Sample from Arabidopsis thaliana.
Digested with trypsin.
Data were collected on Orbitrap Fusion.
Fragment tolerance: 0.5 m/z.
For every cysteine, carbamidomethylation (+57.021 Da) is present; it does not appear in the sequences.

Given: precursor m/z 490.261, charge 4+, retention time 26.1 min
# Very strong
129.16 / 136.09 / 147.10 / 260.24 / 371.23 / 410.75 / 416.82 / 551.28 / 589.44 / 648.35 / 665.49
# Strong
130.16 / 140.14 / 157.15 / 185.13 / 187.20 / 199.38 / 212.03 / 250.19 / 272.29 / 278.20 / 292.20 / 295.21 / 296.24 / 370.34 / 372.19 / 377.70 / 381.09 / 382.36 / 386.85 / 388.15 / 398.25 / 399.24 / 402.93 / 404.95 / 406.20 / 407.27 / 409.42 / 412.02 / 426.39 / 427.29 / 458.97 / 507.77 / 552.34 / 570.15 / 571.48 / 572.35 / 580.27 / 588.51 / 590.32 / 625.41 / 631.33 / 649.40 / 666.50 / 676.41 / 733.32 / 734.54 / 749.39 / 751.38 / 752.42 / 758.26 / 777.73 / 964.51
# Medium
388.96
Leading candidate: QTTIYKKDESVNYQLK
Confidence in the match: 99%
Formula: C87H140N22O29
Explained intensity: 30%
Bonds covered: 8 of 15
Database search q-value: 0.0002
Precursor neutral mass: 1957.015 Da
Fragment ions: 147.10 y1, 260.24 y2, 388.15 y3, 551.28 y4, 665.49 y5, 676.41 y11++, 758.26 y12++, 399.24 b10+++, 129.16 y1-H2O, 212.03 b2-H2O, 136.09 imm. Y, 552.34 y4 isotope, 666.50 y5 isotope